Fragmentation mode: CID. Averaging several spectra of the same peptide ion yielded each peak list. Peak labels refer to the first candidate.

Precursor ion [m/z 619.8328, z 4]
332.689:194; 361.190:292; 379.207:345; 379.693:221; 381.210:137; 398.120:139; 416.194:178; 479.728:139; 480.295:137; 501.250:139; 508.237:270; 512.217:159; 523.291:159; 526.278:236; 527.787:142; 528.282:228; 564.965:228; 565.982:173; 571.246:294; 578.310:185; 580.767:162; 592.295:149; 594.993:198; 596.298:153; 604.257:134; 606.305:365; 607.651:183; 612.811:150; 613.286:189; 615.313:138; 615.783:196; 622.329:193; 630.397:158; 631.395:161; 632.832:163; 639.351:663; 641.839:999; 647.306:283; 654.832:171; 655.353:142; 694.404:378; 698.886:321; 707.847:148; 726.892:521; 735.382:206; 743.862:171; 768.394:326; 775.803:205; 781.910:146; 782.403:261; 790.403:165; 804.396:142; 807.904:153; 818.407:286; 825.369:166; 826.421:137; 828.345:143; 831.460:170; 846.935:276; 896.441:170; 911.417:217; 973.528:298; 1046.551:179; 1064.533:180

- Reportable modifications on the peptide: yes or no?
  No, none.

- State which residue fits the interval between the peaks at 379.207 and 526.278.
  The gap is 147.071, which matches phenylalanine (F), residue mass 147.068.

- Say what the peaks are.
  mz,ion
381.210,y(3)
694.404,y(6)
831.460,y(7)
528.282,y(9)^2
641.839,y(12)^2
726.892,y(14)^2
379.207,b(3)
526.278,b(4)
639.351,b(5)
768.394,b(6)
896.441,b(7)
632.832,y(12)-18^2
781.910,y(15)-18^2
782.403,y(15)-17^2
361.190,b(3)-18
622.329,b(5)-17
615.313,precursor-18^4

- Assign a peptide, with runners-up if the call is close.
  HIQFLEQQGIAGVSHHSLLFSK (confidence 99%)

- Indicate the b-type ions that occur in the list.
  b3, b4, b5, b6 and b7.